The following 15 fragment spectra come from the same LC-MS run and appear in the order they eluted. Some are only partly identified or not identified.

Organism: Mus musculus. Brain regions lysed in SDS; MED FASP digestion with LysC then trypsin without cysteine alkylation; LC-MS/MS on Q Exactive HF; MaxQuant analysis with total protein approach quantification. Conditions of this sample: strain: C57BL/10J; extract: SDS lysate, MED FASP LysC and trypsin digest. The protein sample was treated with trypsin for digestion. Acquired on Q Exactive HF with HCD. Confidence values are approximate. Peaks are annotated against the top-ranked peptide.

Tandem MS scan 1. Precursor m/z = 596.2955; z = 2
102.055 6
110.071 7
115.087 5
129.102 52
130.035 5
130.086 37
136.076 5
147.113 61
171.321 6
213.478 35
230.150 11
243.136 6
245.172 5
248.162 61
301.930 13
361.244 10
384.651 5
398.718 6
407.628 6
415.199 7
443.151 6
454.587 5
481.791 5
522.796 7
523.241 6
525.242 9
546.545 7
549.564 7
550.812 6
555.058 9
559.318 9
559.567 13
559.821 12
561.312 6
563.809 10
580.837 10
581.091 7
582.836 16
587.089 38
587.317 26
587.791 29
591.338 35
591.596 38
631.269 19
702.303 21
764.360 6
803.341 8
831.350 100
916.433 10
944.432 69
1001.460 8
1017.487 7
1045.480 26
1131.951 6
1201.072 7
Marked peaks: 147.11 (y1+), 248.16 (y2+), 361.24 (y3+), 415.20 (b3+), 631.27 (b5+), 702.30 (b6+), 831.35 (b7+), 944.43 (b8+), 1045.48 (b9+), 523.24 (b9++), 129.10 (y1-H2O+), 130.09 (y1-NH3+), 230.15 (y2-H2O+), 1017.49 (y9-H2O+), 916.43 (a8+), 587.79 (prec-NH3++), 243.14 (internal EL), 102.06 (Imm-E)
Top candidate: REESEAELTK
Confidence in the match: 90%
Other contenders: n/a
Chemical formula: C48H82N14O21
Calculated mass: 1190.5779 Da
Cleavages seen: 6 of 9
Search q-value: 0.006
Neutral mass: 1190.576 Da
Residues the ladder does not order: R1-E3, S4-E5

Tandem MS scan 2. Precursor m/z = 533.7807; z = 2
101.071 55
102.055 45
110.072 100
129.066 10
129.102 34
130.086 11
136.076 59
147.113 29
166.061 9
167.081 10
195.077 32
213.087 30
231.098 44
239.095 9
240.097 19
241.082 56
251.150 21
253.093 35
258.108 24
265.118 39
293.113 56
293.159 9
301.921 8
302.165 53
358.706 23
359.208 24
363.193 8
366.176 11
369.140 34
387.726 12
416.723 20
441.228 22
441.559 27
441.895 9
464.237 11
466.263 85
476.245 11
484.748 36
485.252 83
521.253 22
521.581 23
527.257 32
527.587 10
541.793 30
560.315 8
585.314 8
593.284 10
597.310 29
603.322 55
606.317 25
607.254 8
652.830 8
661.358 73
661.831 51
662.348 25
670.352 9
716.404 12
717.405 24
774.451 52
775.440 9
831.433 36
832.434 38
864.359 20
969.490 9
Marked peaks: 147.11 (y1+), 560.32 (y4+), 661.36 (y5+), 774.45 (y6+), 387.73 (y6++), 293.11 (b2+), 129.10 (y1-H2O+), 130.09 (y1-NH3+), 265.12 (a2+), 101.07 (Imm-Q), 102.06 (Imm-E), 136.08 (Imm-Y)
Top candidate: YEITEQRK
Confidence in the match: 70%
Other contenders: something else (30%)
Neutral mass: 1065.547 Da

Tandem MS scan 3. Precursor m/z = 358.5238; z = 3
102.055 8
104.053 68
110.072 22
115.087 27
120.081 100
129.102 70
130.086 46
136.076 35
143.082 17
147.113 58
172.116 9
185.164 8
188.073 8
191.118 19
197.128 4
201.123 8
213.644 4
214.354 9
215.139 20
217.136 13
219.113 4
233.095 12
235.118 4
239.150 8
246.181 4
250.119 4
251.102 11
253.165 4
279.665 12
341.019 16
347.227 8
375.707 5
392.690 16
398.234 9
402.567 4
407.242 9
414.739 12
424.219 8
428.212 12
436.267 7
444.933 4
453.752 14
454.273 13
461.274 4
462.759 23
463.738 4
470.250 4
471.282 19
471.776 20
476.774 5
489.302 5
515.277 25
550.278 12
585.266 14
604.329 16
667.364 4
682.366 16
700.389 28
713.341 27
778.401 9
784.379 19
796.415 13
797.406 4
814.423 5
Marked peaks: 147.11 (y1+), 191.12 (y3++), 700.39 (y5+), 407.24 (y6++), 129.10 (y1-H2O+), 130.09 (y1-NH3+), 462.76 (y7-H2O++), 233.10 (a2+), 102.06 (Imm-E), 104.05 (Imm-M), 110.07 (Imm-H), 136.08 (Imm-Y)
Top candidate: MEIYRPHK
Confidence in the match: 45%
Other contenders: something else (55%)
Neutral mass: 1072.550 Da

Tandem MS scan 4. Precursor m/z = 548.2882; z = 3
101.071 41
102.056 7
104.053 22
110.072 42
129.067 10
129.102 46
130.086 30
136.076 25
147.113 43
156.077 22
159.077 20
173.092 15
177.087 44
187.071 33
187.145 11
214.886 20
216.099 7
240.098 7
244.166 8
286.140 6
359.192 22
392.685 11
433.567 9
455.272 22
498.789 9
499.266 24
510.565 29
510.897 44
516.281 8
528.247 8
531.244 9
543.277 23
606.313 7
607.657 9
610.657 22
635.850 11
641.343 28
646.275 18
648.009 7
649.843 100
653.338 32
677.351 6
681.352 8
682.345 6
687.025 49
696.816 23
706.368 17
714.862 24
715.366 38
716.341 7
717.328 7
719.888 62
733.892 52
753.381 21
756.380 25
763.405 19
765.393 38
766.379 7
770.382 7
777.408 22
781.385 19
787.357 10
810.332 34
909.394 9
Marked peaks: 177.09 (y2+), 714.86 (y13++), 765.39 (y14++), 543.28 (b5+), 649.84 (b11++), 733.89 (b13++), 777.41 (b14++), 159.08 (y2-H2O+), 606.31 (y11-NH3++), 756.38 (y14-H2O++), 682.35 (b6-NH3+), 187.15 (a2+), 101.07 (Imm-Q), 102.06 (Imm-E), 715.37 (y13++ 13C)
Top candidate: LTEAQREVRSQPASA
Confidence in the match: 75%
Other contenders: something else (25%)
Neutral mass: 1641.843 Da

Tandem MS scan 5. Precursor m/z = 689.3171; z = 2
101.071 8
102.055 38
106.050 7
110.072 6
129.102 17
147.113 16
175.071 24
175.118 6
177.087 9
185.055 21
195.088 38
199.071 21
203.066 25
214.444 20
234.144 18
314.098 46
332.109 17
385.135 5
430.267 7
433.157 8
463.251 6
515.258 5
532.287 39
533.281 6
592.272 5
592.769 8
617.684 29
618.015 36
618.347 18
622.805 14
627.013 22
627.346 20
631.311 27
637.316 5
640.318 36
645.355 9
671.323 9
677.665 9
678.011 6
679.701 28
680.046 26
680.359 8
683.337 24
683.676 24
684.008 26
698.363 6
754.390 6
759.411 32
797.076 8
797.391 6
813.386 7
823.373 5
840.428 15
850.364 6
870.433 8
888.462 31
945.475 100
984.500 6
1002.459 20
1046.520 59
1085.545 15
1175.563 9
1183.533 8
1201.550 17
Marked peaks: none made
Top candidate: unidentified
Neutral mass: 1376.620 Da

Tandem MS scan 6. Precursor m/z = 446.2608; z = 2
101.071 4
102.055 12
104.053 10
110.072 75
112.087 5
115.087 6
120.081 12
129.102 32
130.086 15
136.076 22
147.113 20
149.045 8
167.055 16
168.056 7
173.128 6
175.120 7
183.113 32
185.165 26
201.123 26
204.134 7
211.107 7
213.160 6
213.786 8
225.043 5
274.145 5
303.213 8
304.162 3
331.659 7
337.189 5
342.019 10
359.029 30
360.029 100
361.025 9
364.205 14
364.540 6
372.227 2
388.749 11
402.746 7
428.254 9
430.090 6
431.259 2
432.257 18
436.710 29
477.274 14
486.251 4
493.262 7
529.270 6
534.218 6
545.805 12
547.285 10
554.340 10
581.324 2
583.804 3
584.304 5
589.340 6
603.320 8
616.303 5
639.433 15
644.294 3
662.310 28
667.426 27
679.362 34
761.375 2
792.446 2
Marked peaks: 147.11 (y1+), 493.26 (y5+), 679.36 (y7+), 792.45 (y8+), 213.16 (b2+), 129.10 (y1-H2O+), 130.09 (y1-NH3+), 185.17 (a2+)
Top candidate: VISVSTGTK
Confidence in the match: 70%
Other contenders: something else (30%)
Neutral mass: 890.507 Da

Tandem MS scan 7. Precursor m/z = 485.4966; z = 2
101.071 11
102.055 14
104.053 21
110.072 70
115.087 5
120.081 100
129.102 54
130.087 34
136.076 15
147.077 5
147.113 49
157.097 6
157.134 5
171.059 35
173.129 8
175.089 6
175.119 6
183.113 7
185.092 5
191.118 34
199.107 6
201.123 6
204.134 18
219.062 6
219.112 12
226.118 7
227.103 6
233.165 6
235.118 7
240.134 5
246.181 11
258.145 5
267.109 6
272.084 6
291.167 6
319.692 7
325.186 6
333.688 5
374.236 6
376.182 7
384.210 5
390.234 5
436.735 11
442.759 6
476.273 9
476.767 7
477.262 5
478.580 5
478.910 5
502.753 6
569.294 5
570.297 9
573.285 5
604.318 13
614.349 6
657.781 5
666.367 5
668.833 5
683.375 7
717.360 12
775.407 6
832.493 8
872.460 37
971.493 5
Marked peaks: none made
Top candidate: not identified
Neutral mass: 968.979 Da

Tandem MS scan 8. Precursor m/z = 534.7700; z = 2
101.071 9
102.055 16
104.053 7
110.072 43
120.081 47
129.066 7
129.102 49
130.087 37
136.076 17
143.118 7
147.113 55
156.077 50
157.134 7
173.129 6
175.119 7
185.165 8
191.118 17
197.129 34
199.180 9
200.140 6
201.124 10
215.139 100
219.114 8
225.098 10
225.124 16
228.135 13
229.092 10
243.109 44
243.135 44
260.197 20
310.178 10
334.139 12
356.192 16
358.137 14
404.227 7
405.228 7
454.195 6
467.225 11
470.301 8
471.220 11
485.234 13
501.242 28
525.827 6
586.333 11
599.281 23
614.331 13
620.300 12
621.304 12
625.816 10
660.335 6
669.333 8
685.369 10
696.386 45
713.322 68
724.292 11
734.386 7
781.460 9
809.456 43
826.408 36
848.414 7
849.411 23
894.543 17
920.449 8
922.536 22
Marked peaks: none made
Top candidate: not identified
Neutral mass: 1067.525 Da

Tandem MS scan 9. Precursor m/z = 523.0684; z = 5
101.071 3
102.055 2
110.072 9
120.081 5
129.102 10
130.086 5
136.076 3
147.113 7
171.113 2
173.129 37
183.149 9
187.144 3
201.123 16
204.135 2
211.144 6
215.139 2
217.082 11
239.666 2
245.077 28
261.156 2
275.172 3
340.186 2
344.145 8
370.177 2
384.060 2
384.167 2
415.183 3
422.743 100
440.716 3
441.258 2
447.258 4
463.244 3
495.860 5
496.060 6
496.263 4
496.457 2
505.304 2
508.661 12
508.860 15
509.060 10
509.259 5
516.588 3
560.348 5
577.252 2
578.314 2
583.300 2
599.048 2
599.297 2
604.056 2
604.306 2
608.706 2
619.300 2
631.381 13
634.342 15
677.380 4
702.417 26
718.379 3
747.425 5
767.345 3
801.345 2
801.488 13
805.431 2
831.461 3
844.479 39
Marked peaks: none made
Top candidate: none found
Neutral mass: 2610.306 Da

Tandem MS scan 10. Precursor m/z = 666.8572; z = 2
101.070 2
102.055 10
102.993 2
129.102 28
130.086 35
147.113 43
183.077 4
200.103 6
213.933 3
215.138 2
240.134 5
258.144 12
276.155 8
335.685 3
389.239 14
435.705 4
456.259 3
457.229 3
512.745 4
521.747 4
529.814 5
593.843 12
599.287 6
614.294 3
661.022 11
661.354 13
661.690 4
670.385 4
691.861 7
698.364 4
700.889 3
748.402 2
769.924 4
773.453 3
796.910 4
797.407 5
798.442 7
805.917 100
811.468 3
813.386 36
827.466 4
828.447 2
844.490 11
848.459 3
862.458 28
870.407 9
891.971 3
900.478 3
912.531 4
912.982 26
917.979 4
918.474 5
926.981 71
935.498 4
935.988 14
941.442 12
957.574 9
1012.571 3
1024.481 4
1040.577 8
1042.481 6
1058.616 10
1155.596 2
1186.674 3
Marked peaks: none made
Top candidate: not identified
Neutral mass: 1331.700 Da

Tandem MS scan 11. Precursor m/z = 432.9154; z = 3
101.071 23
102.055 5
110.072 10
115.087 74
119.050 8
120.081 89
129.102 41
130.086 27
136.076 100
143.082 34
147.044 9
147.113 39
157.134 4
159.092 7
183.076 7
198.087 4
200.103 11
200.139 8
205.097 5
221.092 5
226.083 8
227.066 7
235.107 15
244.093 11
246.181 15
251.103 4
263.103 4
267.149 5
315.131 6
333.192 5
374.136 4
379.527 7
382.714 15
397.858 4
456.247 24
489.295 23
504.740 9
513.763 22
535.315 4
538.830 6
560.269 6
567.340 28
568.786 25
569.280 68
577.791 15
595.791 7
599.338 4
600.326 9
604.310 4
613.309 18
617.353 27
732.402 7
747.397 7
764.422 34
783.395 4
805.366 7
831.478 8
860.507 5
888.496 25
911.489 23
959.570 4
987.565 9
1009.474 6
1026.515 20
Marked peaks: none made
Top candidate: none found
Neutral mass: 1295.724 Da

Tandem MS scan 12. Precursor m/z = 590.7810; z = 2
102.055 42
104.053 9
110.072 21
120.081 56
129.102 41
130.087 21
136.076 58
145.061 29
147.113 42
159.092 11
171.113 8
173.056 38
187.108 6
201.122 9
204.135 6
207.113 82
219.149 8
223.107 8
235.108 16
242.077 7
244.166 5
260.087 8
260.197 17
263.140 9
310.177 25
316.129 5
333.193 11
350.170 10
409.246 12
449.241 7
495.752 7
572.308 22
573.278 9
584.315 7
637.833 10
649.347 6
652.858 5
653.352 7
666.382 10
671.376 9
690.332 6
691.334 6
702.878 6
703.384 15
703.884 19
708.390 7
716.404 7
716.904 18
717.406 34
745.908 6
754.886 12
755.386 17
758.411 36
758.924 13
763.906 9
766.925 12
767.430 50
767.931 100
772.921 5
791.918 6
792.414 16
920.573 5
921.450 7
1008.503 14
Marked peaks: none made
Top candidate: unknown
Neutral mass: 1179.547 Da

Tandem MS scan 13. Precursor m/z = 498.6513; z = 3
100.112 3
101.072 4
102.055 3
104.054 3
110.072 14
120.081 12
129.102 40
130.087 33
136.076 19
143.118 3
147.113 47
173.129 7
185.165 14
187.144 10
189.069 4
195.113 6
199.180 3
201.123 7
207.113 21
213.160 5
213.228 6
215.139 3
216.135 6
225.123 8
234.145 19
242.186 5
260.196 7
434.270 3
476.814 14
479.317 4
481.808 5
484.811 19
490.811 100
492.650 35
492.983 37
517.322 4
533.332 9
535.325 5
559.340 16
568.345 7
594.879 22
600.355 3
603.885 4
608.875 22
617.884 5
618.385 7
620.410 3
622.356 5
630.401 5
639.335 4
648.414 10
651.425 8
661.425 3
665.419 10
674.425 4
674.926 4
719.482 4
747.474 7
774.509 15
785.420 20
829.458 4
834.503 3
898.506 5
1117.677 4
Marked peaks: none made
Top candidate: unidentified
Neutral mass: 1492.932 Da

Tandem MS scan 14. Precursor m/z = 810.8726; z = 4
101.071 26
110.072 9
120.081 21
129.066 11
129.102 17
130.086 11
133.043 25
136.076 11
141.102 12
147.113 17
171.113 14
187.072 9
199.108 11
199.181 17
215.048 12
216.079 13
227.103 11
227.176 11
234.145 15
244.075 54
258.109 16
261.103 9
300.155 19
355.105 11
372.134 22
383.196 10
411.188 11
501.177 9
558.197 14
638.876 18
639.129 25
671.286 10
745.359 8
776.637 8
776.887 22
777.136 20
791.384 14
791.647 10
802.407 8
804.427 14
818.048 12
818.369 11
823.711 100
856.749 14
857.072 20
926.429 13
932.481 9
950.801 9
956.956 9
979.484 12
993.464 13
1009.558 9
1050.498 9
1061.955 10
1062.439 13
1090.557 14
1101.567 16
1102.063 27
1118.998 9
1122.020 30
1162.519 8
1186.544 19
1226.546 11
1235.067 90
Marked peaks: none made
Top candidate: no confident match
Neutral mass: 3239.461 Da

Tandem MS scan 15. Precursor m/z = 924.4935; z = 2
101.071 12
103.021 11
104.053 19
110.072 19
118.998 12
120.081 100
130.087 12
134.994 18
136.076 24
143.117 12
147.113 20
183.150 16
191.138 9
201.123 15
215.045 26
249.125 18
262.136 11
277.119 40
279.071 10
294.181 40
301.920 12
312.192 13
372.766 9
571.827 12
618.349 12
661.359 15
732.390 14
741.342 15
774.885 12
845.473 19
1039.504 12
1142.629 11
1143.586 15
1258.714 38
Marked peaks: none made
Top candidate: no confident match
Neutral mass: 1846.972 Da